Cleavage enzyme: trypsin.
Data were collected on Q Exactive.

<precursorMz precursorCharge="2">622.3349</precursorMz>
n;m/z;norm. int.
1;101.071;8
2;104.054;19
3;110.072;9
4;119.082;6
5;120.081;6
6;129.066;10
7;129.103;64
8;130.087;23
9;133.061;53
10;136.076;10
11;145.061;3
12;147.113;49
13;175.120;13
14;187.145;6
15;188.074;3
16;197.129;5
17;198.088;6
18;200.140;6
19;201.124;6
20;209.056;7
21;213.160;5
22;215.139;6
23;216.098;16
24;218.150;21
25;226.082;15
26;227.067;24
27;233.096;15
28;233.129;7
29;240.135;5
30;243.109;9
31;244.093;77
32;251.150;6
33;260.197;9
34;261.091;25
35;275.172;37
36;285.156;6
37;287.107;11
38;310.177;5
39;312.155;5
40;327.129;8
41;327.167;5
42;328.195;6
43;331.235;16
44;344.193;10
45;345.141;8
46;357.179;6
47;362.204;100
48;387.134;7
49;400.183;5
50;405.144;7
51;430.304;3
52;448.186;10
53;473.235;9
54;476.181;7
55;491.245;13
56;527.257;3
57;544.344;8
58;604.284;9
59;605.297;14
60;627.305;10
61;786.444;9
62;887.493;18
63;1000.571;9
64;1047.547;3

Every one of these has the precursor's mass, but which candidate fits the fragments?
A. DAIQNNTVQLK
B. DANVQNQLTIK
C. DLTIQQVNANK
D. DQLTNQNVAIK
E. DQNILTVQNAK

Answer D: DQLTNQNVAIK.

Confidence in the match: 99%
Marked peaks: 147.113 (y1), 260.197 (y2), 331.235 (y3), 430.304 (y4), 544.344 (y5), 786.444 (y7), 887.493 (y8), 1000.571 (y9), 244.093 (b2), 357.179 (b3), 129.103 (y1-18), 130.087 (y1-17), 328.195 (y6-17^2+), 226.082 (b2-18), 227.067 (b2-17), 216.098 (a2), 285.156 (NVA internal), 101.071 (immonium Q)